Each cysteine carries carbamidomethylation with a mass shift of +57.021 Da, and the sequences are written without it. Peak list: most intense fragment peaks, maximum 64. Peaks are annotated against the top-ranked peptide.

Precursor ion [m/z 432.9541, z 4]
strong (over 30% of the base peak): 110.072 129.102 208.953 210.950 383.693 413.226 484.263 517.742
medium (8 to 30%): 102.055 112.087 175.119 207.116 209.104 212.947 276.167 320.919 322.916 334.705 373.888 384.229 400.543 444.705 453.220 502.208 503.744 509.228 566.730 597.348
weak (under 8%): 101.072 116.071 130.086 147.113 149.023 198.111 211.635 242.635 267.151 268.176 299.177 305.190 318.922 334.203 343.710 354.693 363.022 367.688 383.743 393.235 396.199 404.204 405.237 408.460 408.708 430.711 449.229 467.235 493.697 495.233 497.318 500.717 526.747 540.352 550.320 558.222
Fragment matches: {"immonium Q": 101.07, "immonium E": 102.06, "immonium H": 110.07, "immonium R-NH3": 112.09, "y1": 175.12, "y3-H2O++": 198.11, "y3++": 207.12, "internal AH": 209.10, "b3++": 211.64, "y4++": 242.64, "b4-NH3++": 267.15, "b2-NH3": 268.18, "y2": 276.17, "y5++": 299.18, "y6-H2O++": 354.69, "b6-H3PO4++": 367.69, "y3-NH3": 396.20, "b3-NH3": 405.24, "precursor-H3PO4++++": 408.46, "precursor-H3PO4++++ iso1": 408.71, "y3": 413.23, "y8++": 449.23, "b8-H3PO4++": 453.22, "y4-NH3": 467.24, "y4": 484.26, "b8-NH3++": 493.70, "b8++": 502.21, "b9-H3PO4++": 517.74, "b4": 550.32, "b9-NH3++": 558.22, "b9++": 566.73, "y5": 597.35}
Top hit: KRHQS[+79.9663]DGNEIAHTR, probability 99%
Modified residues: phosphorylation on S5
Elemental formula: C66H110N27O26P
Precursor error: +1.2 ppm
Matched intensity: 48%
Cleavages seen: 9 of 13
From protein: Signal-induced proliferation-associated 1-like protein 1 (SIPA1L1, O43166)
Species: Homo sapiens
Measured neutral mass: 1727.787 Da

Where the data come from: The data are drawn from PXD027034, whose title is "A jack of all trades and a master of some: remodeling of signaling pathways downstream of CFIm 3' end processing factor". The sample originates from Homo sapiens. Conditions of this sample: material: cultured cells (cell line). The spectra were recorded on Q Exactive HF.